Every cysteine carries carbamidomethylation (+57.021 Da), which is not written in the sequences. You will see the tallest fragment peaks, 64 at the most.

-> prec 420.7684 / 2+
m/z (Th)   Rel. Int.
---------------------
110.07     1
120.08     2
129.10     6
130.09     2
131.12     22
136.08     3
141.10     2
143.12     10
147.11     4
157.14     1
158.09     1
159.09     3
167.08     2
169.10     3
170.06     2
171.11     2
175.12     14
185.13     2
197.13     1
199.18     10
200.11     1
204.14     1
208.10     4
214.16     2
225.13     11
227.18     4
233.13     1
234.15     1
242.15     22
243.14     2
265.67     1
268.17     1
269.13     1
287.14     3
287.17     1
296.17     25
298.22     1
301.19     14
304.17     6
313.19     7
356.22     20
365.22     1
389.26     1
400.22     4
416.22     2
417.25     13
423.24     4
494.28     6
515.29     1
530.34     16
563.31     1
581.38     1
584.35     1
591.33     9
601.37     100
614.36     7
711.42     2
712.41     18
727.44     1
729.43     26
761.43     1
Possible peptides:
#1 IIVVDPGK [0.90]
PTMs: none
Bonds covered: 7 of 7
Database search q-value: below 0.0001
Observed mass: 839.522 Da
Order not shown by the fragments: none
Identified fragments: y1-H2O 129.10, y1-NH3 130.09, y1 147.11, a2 199.18, y2 204.14, b2 227.18, y3 301.19, y4 416.22, y5 515.29, y6 614.36, y7 727.44

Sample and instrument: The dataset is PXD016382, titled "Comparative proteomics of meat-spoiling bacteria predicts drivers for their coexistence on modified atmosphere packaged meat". Digestion enzyme: trypsin. Instrument = Q Exactive HF-X; fragmentation = HCD.